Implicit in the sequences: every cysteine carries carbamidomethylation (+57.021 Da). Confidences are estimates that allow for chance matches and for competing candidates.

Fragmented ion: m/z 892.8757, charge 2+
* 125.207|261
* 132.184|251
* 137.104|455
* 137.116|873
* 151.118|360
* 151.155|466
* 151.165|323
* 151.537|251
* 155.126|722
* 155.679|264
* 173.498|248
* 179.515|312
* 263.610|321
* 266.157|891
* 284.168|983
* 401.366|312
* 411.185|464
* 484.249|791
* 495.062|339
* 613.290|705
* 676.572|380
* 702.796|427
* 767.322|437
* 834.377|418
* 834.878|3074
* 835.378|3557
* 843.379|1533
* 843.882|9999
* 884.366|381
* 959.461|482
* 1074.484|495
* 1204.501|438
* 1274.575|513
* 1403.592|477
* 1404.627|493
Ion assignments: y1 155.126, y2 284.168, y4 484.249, y5 613.290, b3 411.185, y1-18 137.116, y2-18 266.157, b8-98 959.461, b9-98 1074.484, b11-98 1274.575, b12-98 1403.592, precursor-98^2 843.882, precursor-17^2 884.366
ID: ER[Label:13C(6)15N(4)]DK[Label:13C(6)15N(2)]EVS[Phospho]DDEAEEK[Label:13C(6)15N(2)] (very high, 99%)
Modifications: a heavy SILAC label on R2, a heavy SILAC label on K4, phosphorylation on S7 and a heavy SILAC label on K14
Elemental formula: C48[13C]18H108N11[15N]8O35P
Calculated mass: 1783.7360 Da
Precursor mass error: +0.5 ppm
Share of listed intensity explained: 54%
Cleavages seen: 5 of 13
Protein's organism: Homo sapiens

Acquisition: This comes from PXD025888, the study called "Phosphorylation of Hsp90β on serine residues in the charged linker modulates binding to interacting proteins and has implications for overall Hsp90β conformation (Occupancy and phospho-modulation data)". The specimen is from Homo sapiens. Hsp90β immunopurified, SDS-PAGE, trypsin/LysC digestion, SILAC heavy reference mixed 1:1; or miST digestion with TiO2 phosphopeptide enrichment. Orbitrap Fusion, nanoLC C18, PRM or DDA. MS instrument: Orbitrap Fusion.